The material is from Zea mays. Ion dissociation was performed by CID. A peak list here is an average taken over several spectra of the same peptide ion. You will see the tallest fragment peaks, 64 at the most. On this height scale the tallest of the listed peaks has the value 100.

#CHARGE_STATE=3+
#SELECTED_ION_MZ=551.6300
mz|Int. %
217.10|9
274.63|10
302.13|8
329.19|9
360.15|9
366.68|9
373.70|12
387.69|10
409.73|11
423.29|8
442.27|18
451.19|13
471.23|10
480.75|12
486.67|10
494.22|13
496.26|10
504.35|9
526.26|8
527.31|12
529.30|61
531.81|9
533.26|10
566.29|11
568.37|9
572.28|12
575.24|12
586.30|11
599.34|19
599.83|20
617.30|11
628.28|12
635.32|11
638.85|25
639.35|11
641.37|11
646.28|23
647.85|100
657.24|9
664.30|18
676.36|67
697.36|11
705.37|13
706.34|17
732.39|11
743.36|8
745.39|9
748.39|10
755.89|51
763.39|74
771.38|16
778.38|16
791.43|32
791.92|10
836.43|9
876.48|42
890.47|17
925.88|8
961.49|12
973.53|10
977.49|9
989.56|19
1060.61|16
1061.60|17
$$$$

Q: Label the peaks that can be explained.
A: y3 329.19 | y7-NH3^2 373.70 | y4 442.27 | internal TDPH 451.19 | y5 529.30 | b6-H2O 575.24 | y11^2 599.34 | y11^2 13C 599.83 | y12-H2O^2 638.85 | y12-NH3^2 639.35 | b7-H2O 646.28 | y12^2 647.85 | b7 664.30 | y6 676.36 | y13^2 705.37 | y7-H2O 745.39 | y14^2 755.89 | y7 763.39 | y15^2 791.43 | y15^2 13C 791.92 | y8 876.48 | b9 890.47 | b10 977.49 | y9 989.56 | y10 1060.61

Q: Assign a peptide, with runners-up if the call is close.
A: AATDPHALLSFSLGPR (almost certain)

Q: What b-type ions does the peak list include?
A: b7, b9 and b10.